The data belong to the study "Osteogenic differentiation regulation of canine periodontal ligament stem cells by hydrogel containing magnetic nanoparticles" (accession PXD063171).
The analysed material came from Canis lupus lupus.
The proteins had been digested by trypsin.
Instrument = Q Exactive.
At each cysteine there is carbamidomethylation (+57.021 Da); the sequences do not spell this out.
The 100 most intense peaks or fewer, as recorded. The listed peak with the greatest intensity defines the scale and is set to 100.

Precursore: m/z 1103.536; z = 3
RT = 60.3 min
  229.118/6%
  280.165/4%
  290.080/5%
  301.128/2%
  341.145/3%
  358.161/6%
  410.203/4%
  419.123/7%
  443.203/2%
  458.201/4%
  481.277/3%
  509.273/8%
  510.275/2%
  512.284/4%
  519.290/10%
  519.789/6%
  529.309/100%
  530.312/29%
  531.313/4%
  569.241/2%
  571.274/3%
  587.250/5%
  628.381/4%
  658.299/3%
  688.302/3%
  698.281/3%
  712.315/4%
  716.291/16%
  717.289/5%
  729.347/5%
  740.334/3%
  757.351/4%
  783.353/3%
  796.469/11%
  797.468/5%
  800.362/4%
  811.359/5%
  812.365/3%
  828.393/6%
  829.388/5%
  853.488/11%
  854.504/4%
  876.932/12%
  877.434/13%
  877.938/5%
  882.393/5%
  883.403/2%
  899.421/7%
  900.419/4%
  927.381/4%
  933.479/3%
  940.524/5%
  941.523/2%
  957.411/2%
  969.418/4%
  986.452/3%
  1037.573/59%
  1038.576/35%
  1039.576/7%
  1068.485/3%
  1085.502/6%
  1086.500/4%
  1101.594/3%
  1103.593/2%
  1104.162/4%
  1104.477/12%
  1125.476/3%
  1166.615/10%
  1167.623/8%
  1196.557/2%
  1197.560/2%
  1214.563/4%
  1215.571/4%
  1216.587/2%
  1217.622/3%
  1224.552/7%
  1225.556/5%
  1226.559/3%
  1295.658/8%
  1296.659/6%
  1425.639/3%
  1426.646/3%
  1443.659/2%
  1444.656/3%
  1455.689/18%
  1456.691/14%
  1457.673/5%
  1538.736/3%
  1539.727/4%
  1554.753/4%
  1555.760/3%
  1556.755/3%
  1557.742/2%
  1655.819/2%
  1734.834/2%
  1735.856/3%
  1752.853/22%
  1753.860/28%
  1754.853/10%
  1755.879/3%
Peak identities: y5 529.31, y6 +V 628.38, y8 +PA 796.47, y9 +G 853.49, y10 +S 940.52, y11 +P 1037.57, y11^2 519.29, y12 +E 1166.62, y13 +E 1295.66, y14 +C 1455.69, y15 +V 1554.75, y16 +T 1655.82, y17 +P 1752.85, y17^2 876.93, y18^2 +L 933.48, b2 +VE 229.12, b3 +E 358.16, b5 +VN 571.27, b6 +W 757.35, b7 +A 828.39, b8 +A 899.42, b9 +W 1085.50, b10 +E 1214.56, b12 +QT 1443.66, y5-NH3 512.28, y17-H2O 1734.83, y17-NH3 1735.86, b6-NH3 740.33, b7-NH3 811.36, b8-NH3 882.39, b9-NH3 1068.49, b12-H2O 1425.64, b13-H2O 1538.74, b13-NH3 1539.73, int CE 290.08, int NW 301.13, int PSGPA 410.20, int CEE 419.12, int NWAA 443.20, int AAWE 458.20, int PSGPAV 509.27, int PTVCE 587.25, int PTVCEE 716.29, int PSGPAV iso1 510.28, y11^2 iso1 519.79, y5 iso1 530.31, y5 iso2 531.31, int PTVCEE iso1 717.29, y8 iso1 797.47, b7-NH3 iso1 812.37, y17^2 iso1 877.43, y17^2 iso2 877.94, b8-NH3 iso1 883.40, b8 iso1 900.42, y10 iso1 941.52, y11 iso1 1038.58, y11 iso2 1039.58, b9 iso1 1086.50, y12 iso1 1167.62, b10 iso1 1215.57, y13 iso1 1296.66, b12-H2O iso1 1426.65, b12 iso1 1444.66, y14 iso1 1456.69, y15 iso1 1555.76, y15 iso2 1556.76, y17 iso1 1753.86, y17 iso2 1754.85
Rank 1: VEEVNWAAWEQTLPTVCEEPSGPAVPGSIR (firm, 99%)
Modified residues: only the fixed ones
Matched intensity: 84%
Bond coverage: 21 of 29
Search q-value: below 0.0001
Neutral mass: 3307.586 Da